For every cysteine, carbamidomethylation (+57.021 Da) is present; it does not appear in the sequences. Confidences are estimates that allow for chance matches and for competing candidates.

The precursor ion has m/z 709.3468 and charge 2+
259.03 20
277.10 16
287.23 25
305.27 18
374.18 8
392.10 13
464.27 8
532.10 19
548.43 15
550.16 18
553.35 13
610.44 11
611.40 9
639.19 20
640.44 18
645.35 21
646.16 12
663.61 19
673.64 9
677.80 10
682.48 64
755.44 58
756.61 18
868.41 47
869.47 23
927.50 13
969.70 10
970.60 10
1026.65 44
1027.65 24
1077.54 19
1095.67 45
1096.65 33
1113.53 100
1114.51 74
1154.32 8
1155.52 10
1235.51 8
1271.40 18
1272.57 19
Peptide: [Acetyl]-VYSGTLDSGSYVK
Confidence: 80%
Annotated peaks:
259.03 20 [unassigned]
277.10 16 [a2]
287.23 25 [b2-H2O]
305.27 18 [b2]
374.18 8 [b3-H2O]
392.10 13 [b3]
464.27 8 [unassigned]
532.10 19 [unassigned]
548.43 15 [unassigned]
550.16 18 [b5]
553.35 13 [y5]
610.44 11 [unassigned]
611.40 9 [unassigned]
639.19 20 [y12++]
640.44 18 [y6]
645.35 21 [b6-H2O]
646.16 12 [unassigned]
663.61 19 [b6]
673.64 9 [unassigned]
677.80 10 [unassigned]
682.48 64 [unassigned]
755.44 58 [y7]
756.61 18 [y7 isotope]
868.41 47 [y8]
869.47 23 [y8 isotope]
927.50 13 [unassigned]
969.70 10 [y9]
970.60 10 [unassigned]
1026.65 44 [y10]
1027.65 24 [y10 isotope]
1077.54 19 [unassigned]
1095.67 45 [unassigned]
1096.65 33 [unassigned]
1113.53 100 [y11]
1114.51 74 [y11 isotope]
1154.32 8 [b11-H2O]
1155.52 10 [unassigned]
1235.51 8 [unassigned]
1271.40 18 [unassigned]
1272.57 19 [unassigned]

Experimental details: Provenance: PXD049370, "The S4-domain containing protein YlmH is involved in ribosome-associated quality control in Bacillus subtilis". Sample: Bacillus subtilis subsp. subtilis str. 168. Enzyme used for proteolysis: trypsin. The peptides were measured on Q Exactive Plus. Fragment masses are of low resolution, good to about 0.5 m/z.